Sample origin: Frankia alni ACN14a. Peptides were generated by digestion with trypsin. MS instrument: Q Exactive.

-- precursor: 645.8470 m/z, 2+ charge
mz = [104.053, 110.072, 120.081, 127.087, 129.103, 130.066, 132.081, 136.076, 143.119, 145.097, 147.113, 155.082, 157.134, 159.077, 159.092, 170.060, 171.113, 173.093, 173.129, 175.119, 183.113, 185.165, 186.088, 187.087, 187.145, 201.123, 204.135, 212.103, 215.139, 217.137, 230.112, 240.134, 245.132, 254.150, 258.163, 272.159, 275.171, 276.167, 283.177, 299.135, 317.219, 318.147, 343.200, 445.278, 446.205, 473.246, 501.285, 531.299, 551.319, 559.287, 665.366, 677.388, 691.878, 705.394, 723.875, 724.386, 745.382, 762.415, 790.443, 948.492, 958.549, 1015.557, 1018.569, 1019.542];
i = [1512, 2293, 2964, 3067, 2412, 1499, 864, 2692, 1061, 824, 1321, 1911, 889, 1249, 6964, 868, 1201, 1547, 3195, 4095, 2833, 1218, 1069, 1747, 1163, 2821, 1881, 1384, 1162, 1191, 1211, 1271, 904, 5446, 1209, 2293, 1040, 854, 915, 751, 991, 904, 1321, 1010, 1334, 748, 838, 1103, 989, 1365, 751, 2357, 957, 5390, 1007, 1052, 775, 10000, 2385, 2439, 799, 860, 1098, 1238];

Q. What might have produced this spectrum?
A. {"LSAAWPNSFLGK": "99%"}

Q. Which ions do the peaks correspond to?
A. imm. F at 120.08; y1-H2O at 129.10; internal LG-CO at 143.12; y1 at 147.11; internal SA at 159.08; imm. W at 159.09; internal LG at 171.11; a2 at 173.13; b2-H2O at 183.11; b2 at 201.12; y2 at 204.14; internal PN at 212.10; internal SAA at 230.11; b3-H2O at 254.15; b3 at 272.16; internal PNS at 299.14; y3 at 317.22; b4 at 343.20; internal PNSF at 446.21; y5 at 551.32; internal PNSFL at 559.29; y6 at 665.37; y7-NH3 at 745.38; y7 at 762.42; y8 at 948.49; y9 at 1019.54

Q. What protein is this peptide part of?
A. AAA domain-containing protein (FRAAL6830, Q0RAT7), residues 130 to 141.

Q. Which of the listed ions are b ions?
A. b2, b3 and b4.